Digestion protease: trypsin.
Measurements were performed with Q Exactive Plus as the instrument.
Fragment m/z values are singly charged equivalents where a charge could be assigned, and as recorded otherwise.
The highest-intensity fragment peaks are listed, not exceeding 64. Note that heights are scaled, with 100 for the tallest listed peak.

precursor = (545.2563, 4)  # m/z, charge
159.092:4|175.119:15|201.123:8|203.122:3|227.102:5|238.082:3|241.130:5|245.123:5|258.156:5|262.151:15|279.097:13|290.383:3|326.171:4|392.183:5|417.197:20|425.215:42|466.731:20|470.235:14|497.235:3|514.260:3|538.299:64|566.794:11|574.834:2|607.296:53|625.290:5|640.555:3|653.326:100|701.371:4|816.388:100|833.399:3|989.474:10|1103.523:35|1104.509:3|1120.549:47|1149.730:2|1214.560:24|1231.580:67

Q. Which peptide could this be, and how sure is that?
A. TRPDHPEVGNQMYDLYSR
Match confidence: 0.99
Other possibilities: none found

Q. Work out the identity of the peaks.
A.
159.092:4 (unknown)|175.119:15 (y1)|201.123:8 (unknown)|203.122:3 (unknown)|227.102:5 (int. PE)|238.082:3 (unknown)|241.130:5 (b2-NH3)|245.123:5 (y2-NH3)|258.156:5 (b2)|262.151:15 (y2)|279.097:13 (int. YD)|290.383:3 (unknown)|326.171:4 (int. PEV)|392.183:5 (int. YDL)|417.197:20 (b7++)|425.215:42 (y3)|466.731:20 (b8++)|470.235:14 (b4)|497.235:3 (int. PEVGN)|514.260:3 (unknown)|538.299:64 (y4)|566.794:11 (unknown)|574.834:2 (unknown)|607.296:53 (b5)|625.290:5 (int. PEVGNQ)|640.555:3 (unknown)|653.326:100 (y5)|701.371:4 (unknown)|816.388:100 (y6)|833.399:3 (b7)|989.474:10 (b9)|1103.523:35 (b10)|1104.509:3 (unknown)|1120.549:47 (unknown)|1149.730:2 (unknown)|1214.560:24 (b11-NH3)|1231.580:67 (b11)

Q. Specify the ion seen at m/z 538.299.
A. At m/z 538.299: y4, corresponding to the last 4 residues (LYSR), charge 1+.

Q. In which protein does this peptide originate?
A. A-type ATP synthase subunit B (atpB, A0A060HSU8), residues 366 to 383.

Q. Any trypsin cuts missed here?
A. No missed cleavages.

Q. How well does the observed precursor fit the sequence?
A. Calculation gives m/z 545.2563, hence an error of 0.0 ppm.